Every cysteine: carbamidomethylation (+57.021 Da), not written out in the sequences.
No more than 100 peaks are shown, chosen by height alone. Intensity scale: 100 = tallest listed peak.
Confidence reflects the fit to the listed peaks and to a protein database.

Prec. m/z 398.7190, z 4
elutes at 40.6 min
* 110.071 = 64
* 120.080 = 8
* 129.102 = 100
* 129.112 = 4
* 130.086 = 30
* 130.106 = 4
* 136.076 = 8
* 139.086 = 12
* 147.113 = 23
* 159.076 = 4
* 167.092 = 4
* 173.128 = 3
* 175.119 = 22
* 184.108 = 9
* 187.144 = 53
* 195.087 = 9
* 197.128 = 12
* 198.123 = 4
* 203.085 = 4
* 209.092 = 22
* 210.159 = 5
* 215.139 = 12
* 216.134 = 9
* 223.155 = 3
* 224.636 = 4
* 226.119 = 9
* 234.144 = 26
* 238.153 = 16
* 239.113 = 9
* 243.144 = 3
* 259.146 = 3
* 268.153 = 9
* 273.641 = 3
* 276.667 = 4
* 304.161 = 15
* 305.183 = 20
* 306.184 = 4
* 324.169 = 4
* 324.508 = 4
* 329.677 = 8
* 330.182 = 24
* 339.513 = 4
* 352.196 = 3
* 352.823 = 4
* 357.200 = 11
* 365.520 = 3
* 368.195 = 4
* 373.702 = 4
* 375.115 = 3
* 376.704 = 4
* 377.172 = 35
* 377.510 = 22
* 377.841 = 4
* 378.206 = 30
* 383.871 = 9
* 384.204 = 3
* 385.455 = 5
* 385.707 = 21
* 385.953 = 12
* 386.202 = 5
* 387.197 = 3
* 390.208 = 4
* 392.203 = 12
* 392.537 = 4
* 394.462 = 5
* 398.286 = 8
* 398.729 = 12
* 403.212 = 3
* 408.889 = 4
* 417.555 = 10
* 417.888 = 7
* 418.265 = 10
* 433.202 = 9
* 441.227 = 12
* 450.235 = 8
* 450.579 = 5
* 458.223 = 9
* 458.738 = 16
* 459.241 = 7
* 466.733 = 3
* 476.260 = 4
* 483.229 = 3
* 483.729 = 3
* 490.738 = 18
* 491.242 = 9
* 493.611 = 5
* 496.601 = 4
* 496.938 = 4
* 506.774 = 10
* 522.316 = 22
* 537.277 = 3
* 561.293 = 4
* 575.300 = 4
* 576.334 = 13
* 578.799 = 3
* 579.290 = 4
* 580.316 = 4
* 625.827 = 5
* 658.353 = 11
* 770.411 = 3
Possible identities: {"NKVTHIEGHGTIASK": "99%"}
Modified residues: none; Explained intensity: 44%; Measured neutral mass: 1590.847 Da
Peak identities:
110.071	H immonium
129.102	y(1)-H2O
130.086	y(1)-NH3
130.106	y(1)-H2O isotope
147.113	y(1)
216.134	y(2)-H2O
226.119	b(2)-NH3
234.144	y(2)
243.144	b(2)
305.183	y(3)
306.184	y(3) isotope
339.513	b(9)+++
352.196	internal THI
357.200	y(7)++
376.704	y(8)-H2O++
383.871	y(11)+++
384.204	y(11)+++ isotope
385.707	y(8)++
392.203	b(11)+++
392.537	b(11)+++ isotope
394.462	prec-NH3++++
403.212	b(7)-NH3++
417.555	y(12)+++
417.888	y(12)+++ isotope
418.265	y(4)
441.227	y(9)-H2O++
450.235	y(9)++
450.579	y(13)+++
506.774	y(10)++
537.277	b(10)++
575.300	y(11)++
576.334	y(6)
578.799	b(11)-H2O++
579.290	b(11)-NH3++
580.316	b(5)
625.827	y(12)++
770.411	y(8)

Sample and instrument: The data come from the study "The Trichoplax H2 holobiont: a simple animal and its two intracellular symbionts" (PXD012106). The sample originates from Trichoplax sp. H2. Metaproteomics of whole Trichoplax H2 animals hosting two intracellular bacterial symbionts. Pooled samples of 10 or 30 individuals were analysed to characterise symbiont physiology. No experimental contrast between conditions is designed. Experimental condition: material: whole animals. Proteins were cut into peptides with trypsin. Instrument and fragmentation method: Q Exactive, HCD.